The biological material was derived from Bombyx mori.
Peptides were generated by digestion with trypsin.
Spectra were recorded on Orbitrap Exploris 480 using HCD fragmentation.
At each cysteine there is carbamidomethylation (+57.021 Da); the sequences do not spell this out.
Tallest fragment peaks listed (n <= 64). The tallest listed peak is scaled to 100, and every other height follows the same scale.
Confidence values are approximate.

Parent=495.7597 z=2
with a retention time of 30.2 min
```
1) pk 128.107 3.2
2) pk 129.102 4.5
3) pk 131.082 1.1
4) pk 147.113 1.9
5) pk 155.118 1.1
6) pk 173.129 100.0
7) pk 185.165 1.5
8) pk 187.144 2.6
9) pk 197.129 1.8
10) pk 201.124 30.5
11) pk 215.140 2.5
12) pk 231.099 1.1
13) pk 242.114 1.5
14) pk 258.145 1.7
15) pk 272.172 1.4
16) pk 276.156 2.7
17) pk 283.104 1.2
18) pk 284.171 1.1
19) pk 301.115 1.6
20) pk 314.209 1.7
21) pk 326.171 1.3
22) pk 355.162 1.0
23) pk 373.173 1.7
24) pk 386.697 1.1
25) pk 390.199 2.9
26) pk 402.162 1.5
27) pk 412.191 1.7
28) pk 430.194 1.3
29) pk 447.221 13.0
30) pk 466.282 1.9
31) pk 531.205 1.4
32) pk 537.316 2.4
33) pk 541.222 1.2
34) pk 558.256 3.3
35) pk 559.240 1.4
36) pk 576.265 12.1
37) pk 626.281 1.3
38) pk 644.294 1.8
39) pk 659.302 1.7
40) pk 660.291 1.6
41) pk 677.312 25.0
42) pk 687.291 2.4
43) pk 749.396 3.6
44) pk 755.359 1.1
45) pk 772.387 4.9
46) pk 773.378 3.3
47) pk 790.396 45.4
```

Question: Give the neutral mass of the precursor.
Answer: First m/z − 1.00728, then × 2: 989.505 Da.

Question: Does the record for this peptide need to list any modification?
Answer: No, none to report.

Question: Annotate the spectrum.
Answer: y1 = 147.11, y2 = 276.16, y3 = 390.20, y4 = 447.22, y5 = 576.27, y6 = 677.31, y7 = 790.40, b2 = 201.12, b3 = 314.21, y1-H2O = 129.10, y2-H2O = 258.15, y3-NH3 = 373.17, y4-NH3 = 430.19, y5-H2O = 558.26, y5-NH3 = 559.24, y6-H2O = 659.30, y6-NH3 = 660.29, y7-H2O = 772.39, y7-H2O²⁺ = 386.70, a2 = 173.13, int LT-CO = 187.14, int LT-H2O = 197.13, int LT = 215.14, int TE = 231.10, int EGN-H2O = 283.10, int EGN = 301.12, int TEGN = 402.16

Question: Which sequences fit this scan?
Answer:
1. TVLTEGNEK - 99%

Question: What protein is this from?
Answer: Apolipophorins (A0A8R2AHC4), residues 2017 to 2025; the same sequence is also encoded elsewhere (other genes: 2).

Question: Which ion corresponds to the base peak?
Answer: The ion observed at m/z 173.129 is a2. It represents the first 2 residues (TV), charge 1+, minus CO.

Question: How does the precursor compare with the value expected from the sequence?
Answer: Calculated m/z 495.7587 implies an error of +1.9 ppm.